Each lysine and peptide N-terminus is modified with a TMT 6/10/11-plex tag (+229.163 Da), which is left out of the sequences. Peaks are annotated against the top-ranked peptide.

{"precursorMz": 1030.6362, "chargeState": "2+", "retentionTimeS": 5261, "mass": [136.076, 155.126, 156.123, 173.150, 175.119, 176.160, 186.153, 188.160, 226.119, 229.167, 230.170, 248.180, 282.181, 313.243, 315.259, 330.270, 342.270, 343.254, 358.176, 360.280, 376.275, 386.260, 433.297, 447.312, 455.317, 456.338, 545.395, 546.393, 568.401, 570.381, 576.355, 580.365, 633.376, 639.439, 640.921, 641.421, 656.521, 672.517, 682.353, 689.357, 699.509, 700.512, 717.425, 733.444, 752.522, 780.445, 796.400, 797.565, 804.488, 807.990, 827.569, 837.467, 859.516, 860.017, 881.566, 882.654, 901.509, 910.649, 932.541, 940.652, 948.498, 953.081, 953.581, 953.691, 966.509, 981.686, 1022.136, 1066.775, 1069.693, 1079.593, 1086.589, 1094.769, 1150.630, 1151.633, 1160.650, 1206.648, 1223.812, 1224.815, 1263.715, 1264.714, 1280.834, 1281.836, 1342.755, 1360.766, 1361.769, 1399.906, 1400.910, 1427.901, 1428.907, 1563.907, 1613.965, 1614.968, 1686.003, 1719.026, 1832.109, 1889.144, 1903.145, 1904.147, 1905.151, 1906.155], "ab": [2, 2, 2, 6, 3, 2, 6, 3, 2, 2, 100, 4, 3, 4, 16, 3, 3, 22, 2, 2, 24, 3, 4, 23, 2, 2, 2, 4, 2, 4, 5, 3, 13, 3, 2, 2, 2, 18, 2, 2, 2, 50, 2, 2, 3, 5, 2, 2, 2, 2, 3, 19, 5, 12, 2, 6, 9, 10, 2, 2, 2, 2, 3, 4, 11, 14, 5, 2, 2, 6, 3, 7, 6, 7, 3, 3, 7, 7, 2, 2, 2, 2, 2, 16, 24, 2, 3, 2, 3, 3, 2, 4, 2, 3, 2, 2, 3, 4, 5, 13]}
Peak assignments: 376.28 -> y1, 447.31 -> y2, 576.36 -> y3, 633.38 -> y4, 780.45 -> y5, 837.47 -> y6, 966.51 -> y7, 1079.59 -> y8, 1150.63 -> y9, 1263.72 -> y10, 1360.77 -> y11, 859.52 -> y12++, 343.25 -> b1, 700.51 -> b2, 797.57 -> b3, 910.65 -> b4, 981.69 -> b5, 1094.77 -> b6, 1223.81 -> b7, 1280.83 -> b8, 640.92 -> b8++, 1427.90 -> b9, 1613.97 -> b11, 948.50 -> y7-H2O, 1342.76 -> y11-H2O, 315.26 -> a1, 672.52 -> a2, 882.65 -> a4, 953.69 -> a5, 1066.78 -> a6, 1399.91 -> a9, 282.18 -> internal PLA, 455.32 -> internal KP, 568.40 -> internal KPL, 639.44 -> internal KPLA, 230.17 -> cleaved tag, 641.42 -> b8++ iso1, 1151.63 -> y9 iso1, 1224.82 -> b7 iso1, 1264.71 -> y10 iso1, 1281.84 -> b8 iso1, 1361.77 -> y11 iso1, 1400.91 -> a9 iso1, 1428.91 -> b9 iso1, 1614.97 -> b11 iso1
Top candidate: IKPLAIEGFGEAK
Assignment confidence: 99%
Modifications: only the fixed ones | Bond coverage: 12 of 12 | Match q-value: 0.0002 | Observed mass: 2059.258 Da

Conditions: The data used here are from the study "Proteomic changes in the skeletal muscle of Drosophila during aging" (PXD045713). Sample: Drosophila melanogaster. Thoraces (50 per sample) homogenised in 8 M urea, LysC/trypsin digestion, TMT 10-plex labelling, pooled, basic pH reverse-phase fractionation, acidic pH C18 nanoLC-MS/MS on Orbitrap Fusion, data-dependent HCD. Sample conditions: run type: fraction series; strain: w1118; material: thorax (skeletal muscle), male; mixed conditions: age 1 week and 8 weeks; fraction: 11. The peptides result from digestion with trypsin. Instrument: Orbitrap Fusion; fragmentation: HCD.